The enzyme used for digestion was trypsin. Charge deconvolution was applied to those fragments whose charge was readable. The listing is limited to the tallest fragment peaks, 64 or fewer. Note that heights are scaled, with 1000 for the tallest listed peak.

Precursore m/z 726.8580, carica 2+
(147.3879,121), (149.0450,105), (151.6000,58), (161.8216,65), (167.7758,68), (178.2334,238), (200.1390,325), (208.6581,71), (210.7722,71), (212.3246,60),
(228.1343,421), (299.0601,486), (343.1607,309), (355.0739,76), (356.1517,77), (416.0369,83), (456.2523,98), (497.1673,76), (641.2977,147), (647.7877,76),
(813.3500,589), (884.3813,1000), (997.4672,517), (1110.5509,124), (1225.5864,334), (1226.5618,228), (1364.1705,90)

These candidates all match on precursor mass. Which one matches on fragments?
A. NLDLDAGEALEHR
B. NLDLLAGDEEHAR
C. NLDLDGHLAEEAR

Answer: B

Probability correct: 99%
Assigned peaks:
200.1390	a2+
228.1343	b2+
343.1607	b3+
456.2523	b4+
641.2977	y5+
813.3500	y7+
884.3813	y8+
997.4672	y9+
1110.5509	y10+
1225.5864	y11+